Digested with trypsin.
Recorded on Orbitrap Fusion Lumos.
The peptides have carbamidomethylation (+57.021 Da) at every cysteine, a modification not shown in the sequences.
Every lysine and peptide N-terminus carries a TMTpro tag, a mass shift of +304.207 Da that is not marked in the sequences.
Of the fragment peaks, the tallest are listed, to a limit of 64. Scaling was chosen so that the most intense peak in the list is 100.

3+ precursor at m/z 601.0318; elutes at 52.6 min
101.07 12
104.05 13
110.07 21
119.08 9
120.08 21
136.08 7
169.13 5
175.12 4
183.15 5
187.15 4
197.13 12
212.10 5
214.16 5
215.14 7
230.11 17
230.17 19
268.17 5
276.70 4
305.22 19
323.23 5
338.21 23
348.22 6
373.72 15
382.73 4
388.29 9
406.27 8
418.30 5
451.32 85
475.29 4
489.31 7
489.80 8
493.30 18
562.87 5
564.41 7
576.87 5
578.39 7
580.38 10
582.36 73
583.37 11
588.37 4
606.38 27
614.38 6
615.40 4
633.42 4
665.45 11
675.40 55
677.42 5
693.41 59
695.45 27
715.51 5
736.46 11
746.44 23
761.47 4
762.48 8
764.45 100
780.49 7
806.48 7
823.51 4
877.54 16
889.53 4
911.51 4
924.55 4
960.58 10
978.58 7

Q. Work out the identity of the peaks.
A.
451.32 → y1
582.36 → y2
695.45 → y3
348.22 → y3++
823.51 → y4
924.55 → y5
406.27 → b1
493.30 → b2
606.38 → b3
693.41 → b4
764.45 → b5
877.54 → b6
978.58 → b7
806.48 → y4-NH3
475.29 → b2-H2O
588.37 → b3-H2O
675.40 → b4-H2O
746.44 → b5-H2O
960.58 → b7-H2O
578.39 → a3
736.46 → a5
187.15 → internal-LT-CO
197.13 → internal-LT-H2O
212.10 → internal-TQ-H2O
215.14 → internal-LT
230.11 → internal-TQ
101.07 → Imm-Q
104.05 → Imm-M
305.22 → cleaved tag

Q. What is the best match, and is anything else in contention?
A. TSLSALTQLMK (99%)

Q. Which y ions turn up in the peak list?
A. y1, y2, y3, y4 and y5.